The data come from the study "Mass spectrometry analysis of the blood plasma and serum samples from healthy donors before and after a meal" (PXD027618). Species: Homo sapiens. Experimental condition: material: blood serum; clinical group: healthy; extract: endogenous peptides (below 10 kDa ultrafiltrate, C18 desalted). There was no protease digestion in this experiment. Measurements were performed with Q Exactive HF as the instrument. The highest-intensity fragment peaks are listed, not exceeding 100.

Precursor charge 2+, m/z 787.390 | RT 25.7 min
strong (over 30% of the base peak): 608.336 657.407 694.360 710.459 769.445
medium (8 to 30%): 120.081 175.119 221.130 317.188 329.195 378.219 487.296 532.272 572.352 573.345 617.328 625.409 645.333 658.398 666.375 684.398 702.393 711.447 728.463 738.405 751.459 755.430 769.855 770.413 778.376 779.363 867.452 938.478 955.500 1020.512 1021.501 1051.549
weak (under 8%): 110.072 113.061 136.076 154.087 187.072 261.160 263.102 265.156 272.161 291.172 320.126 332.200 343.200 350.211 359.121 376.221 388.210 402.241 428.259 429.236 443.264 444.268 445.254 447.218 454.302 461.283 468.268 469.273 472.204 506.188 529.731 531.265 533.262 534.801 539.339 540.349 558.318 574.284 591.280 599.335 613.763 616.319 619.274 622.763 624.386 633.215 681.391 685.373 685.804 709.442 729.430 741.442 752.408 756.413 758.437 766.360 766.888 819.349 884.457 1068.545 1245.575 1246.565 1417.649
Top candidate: GEGDFLAEGGGVRGPR
Reliability: 99%
Could also be: none in contention
Modified residues: none | Elemental formula: C66H104N22O23 | Calculated monoisotopic mass: 1572.7645 Da | Bond coverage: 7 of 15
Fragment assignments:
| m/z | ion |
|---|---|
| 608.336 | y12++ |
| 694.360 | y14++ |
| 938.478 | y10-NH3 |
| 378.219 | y8++ |
| 738.405 | y8-NH3 |
| 755.430 | y8 |
| 867.452 | y9-NH3 |
| 329.195 | y3 |
| 175.119 | y1 |
| 120.081 | imm(F) |
| 599.335 | y12-H2O++ |
| 187.072 | b2 |
| 359.121 | b4 |
| 506.188 | b5 |
| 534.801 | y11++ |
| 320.126 | int(GDF) |
| 619.274 | b6 |
| 591.280 | a6 |
| 819.349 | b8 |
| 332.200 | int(FLA) |
| 468.268 | y4-NH3 |